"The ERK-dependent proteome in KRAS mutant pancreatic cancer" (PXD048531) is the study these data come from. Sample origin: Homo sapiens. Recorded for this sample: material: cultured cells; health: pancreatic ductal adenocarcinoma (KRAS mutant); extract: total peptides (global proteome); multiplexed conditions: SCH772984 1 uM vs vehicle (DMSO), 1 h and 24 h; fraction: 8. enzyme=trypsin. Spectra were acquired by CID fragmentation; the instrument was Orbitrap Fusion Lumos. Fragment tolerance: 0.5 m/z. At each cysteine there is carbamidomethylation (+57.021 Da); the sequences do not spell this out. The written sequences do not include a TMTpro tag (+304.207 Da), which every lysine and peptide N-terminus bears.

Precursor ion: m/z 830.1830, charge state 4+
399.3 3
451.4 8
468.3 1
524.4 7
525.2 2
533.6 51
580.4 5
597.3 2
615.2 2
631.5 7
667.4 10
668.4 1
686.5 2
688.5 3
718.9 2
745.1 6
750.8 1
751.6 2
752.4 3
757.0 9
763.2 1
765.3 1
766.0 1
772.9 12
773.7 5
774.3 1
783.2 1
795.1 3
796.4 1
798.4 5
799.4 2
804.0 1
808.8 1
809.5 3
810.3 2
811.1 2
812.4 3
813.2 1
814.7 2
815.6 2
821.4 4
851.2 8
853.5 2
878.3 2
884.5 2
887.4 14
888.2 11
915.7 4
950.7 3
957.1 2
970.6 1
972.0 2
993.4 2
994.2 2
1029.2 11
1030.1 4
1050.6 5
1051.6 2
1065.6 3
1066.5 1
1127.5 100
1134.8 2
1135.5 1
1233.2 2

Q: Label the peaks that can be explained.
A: 451.4 = y(1)+, 580.4 = y(2)+, 667.4 = y(3)+, 1065.6 = y(7)+, 533.6 = y(7)++, 631.5 = y(9)++, 772.9 = y(12)++, 851.2 = y(13)++, 915.7 = y(14)++, 972.0 = y(15)++, 1134.8 = y(18)++, 757.0 = y(18)+++, 1050.6 = b(7)+, 809.5 = b(12)++, 887.4 = b(13)++, 1029.2 = b(16)++, 1127.5 = b(18)++, 1233.2 = b(20)++, 668.4 = y(3)+ M+1, 1051.6 = b(7)+ M+1, 1066.5 = y(7)+ M+1

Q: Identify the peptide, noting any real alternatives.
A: MISEGLDPDLLERPDAPVPDGESEK (99%)

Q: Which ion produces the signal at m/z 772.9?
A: You are looking at y(12)++ at m/z 772.9, which corresponds to the last 12 residues (PDAPVPDGESEK), charge 2+.

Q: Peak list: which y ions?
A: y1, y2, y3, y7, y9, y12, y13, y14, y15 and y18.

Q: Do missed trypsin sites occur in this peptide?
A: Count: 0.